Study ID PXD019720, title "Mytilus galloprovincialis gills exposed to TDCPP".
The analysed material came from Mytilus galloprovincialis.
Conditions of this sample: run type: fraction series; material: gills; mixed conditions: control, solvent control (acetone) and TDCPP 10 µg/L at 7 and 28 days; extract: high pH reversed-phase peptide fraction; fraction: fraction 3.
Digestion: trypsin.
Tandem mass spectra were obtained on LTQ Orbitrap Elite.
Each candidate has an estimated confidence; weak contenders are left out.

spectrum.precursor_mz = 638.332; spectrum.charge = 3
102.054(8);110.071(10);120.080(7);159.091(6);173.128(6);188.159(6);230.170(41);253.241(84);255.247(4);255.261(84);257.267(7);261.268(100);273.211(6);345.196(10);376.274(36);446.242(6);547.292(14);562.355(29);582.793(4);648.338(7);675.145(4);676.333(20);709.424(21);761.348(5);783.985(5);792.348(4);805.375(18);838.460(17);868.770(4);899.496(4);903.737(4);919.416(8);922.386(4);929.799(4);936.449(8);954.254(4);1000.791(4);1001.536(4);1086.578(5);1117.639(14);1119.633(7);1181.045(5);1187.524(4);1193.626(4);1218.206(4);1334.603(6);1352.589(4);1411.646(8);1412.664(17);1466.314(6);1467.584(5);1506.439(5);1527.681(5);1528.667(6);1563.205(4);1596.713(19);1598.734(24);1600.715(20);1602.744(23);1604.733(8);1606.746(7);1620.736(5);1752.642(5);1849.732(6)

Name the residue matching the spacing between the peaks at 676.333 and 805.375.
The gap amounts to 129.042; the matching residue is glutamate (E) at residue mass 129.043.

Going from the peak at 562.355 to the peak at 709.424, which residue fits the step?
A gap of 147.069 fits phenylalanine (F), residue mass 147.068.

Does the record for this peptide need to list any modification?
Yes. Mods: a TMT 6/10/11-plex tag on the N-terminus and a TMT 6/10/11-plex tag on K11.

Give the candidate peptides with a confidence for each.
(+229.16)-DTTEENREFWK(+229.16) (confidence 99%)

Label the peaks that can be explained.
y1 +K(+229.16) = 376.274, y2 +W = 562.355, y3 +F = 709.424, y4 +E = 838.460, b1 +(+229.16)-D = 345.196, b2 +T = 446.242, b3 +T = 547.292, b4 +E = 676.333, b5 +E = 805.375, b6 +N = 919.416, b8-NH3 = 1187.524, b9-NH3 = 1334.603, a4 = 648.338, Imm-E = 102.054, Imm-F = 120.080, Imm-W = 159.091, cleaved tag = 230.170

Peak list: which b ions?
b1, b2, b3, b4, b5 and b6.